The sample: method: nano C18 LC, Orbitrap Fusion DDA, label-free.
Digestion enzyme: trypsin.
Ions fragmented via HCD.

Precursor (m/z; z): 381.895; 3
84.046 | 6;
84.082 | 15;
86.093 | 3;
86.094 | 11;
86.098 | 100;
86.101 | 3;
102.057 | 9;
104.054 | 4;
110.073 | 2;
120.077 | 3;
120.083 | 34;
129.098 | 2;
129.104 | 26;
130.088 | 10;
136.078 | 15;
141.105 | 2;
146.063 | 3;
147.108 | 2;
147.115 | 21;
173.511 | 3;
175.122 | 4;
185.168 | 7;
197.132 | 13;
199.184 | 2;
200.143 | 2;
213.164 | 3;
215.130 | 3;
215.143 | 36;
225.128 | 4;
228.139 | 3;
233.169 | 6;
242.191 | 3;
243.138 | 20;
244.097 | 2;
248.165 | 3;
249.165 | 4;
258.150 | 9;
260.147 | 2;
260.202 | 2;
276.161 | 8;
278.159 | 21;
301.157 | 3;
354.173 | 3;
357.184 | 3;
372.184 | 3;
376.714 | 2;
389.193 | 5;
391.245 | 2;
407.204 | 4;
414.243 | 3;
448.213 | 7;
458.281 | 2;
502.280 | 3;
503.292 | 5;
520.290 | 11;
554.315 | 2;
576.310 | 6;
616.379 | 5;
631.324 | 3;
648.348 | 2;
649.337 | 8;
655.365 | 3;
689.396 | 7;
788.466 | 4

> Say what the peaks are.
* 147.115 = y1
* 276.161 = y2
* 448.213 = y4
* 576.310 = y5
* 689.396 = y6
* 788.466 = y7
* 243.138 = b2
* 129.104 = y1-H2O
* 130.088 = y1-NH3
* 258.150 = y2-H2O
* 225.128 = b2-H2O
* 215.143 = a2
* 185.168 = int(IV-CO)
* 213.164 = int(IV)
* 242.191 = int(LK)
* 301.157 = int(KGD)
* 414.243 = int(LKGD)
* 84.046 = imm. E-H2O
* 84.082 = imm. K-NH3
* 86.098 = imm. L/I
* 102.057 = imm. E

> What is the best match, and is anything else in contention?
LEIVLKGDEK [0.99]